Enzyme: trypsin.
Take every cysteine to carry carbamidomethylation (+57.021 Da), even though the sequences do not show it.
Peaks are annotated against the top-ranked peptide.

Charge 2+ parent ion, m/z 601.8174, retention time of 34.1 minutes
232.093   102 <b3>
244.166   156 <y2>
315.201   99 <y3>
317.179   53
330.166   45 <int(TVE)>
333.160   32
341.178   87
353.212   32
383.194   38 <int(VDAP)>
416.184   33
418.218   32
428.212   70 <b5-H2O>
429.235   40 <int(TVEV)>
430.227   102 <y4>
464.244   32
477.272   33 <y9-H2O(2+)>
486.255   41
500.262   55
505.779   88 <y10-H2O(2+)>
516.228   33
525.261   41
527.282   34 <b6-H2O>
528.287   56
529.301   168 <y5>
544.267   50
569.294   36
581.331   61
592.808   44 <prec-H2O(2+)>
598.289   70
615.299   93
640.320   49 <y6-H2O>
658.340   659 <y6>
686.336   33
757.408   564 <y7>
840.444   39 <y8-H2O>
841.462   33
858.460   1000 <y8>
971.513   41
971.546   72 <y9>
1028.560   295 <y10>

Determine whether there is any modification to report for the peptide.
No modification to report.

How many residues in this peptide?
12 residues.

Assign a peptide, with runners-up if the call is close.
SSGLTVEVDAPK [99%]

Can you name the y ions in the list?
y2, y3, y4, y5, y6, y7, y8, y9 and y10.

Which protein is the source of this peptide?
Keratin, type I cytoskeletal 18 (KRT18, P05783), residues 230 to 241.